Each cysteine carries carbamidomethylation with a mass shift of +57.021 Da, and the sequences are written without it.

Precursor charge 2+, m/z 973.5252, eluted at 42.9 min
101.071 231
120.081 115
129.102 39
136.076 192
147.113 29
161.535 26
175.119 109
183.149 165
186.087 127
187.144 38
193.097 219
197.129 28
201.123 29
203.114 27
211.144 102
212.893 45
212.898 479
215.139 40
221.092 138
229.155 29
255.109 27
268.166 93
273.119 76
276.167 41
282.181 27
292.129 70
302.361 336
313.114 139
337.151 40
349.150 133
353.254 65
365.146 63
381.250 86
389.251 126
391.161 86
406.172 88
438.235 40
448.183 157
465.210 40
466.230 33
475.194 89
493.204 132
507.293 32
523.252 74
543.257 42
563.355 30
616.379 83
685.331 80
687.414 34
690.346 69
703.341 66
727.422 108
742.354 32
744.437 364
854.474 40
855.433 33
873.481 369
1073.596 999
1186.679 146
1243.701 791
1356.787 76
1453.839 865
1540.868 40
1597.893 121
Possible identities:
#1 GYQGSPIGITVEGANILTR (prob. 99%)
Mods: none
Calculated monoisotopic mass: 1945.0269 Da
Intensity explained: 77%
Bond coverage: 15 of 18
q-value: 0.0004
Residues the ladder does not order: G1-Y2, T10-V11, N15-I16
Identified fragments: 175.119: y1; 276.167: y2; 389.251: y3; 616.379: y5; 687.414: y6; 744.437: y7; 873.481: y8; 1073.596: y10; 1186.679: y11; 1243.701: y12; 1356.787: y13; 1453.839: y14; 727.422: y14 2+; 1540.868: y15; 1597.893: y16; 221.092: b2; 349.150: b3; 406.172: b4; 493.204: b5; 703.341: b7; 854.474: y17-H2O 2+; 475.194: b5-H2O; 685.331: b7-H2O; 742.354: b8-H2O; 855.433: b9-H2O; 193.097: a2; 465.210: a5; 183.149: int(PI-CO); 186.087: int(QG); 187.144: int(IT-CO); 197.129: int(IT-H2O); 201.123: int(TV); 211.144: int(PI); 215.139: int(IT); 255.109: int(QGS-H2O); 268.166: int(PIG); 273.119: int(QGS); 292.129: int(YQ); 381.250: int(PIGI); 101.071: Imm-Q; 136.076: Imm-Y

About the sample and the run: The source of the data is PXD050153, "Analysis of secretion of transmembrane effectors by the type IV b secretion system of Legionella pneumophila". Sample species: Legionella pneumophila. Proteolytic enzyme: trypsin. Setup: Q Exactive, HCD.